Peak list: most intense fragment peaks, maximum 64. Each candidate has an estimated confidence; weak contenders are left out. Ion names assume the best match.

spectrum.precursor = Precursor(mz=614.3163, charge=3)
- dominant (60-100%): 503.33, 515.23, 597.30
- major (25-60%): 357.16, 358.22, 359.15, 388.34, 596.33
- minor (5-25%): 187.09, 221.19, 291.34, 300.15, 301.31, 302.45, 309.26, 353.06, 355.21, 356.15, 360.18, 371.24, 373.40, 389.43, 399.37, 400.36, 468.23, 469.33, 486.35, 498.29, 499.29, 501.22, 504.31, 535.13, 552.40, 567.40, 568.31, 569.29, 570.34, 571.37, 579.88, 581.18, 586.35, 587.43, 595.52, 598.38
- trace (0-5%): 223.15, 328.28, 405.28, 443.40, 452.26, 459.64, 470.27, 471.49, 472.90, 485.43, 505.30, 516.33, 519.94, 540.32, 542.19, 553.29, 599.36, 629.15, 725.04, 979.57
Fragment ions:
- y1, 291.34
- y2, 388.34
- y9^2+, 629.15
- b3, 300.15
- b4, 399.37
- b5, 486.35
- b9, 979.57
- y4-H3PO4, 570.34
- y8-H2O^2+, 569.29
- y9-H3PO4^2+, 579.88
- b5-H2O, 468.23
- b6-H2O, 567.40
- y2-NH3 or a4, 371.24
- y2 M+1, 389.43
Likeliest peptide: (ac)-AADVSVTHRPPLS(ph)PK(itraq4) [90%]
Modified residues: acetylation on the N-terminus, phosphorylation on S13 and an iTRAQ 4-plex tag on K15
Calculated monoisotopic mass: 1839.9366 Da
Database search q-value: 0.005
Source protein: Ribonucleoprotein PTB-binding 1 (RAVER1, Q8IY67)
Species: Homo sapiens

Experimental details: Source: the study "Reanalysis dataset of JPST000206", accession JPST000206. Species of origin: Homo sapiens. Sample details: strain: HCT116; material: cells; extract: IMAC phosphopeptide enrichment; itraq mix: metastatic clone (116, 117) and non-metastatic parent clone (114, 115). The proteins were cleaved with trypsin. The spectra were recorded on LTQ Orbitrap Velos. Low-resolution MS/MS; allow 0.5 m/z on fragment masses.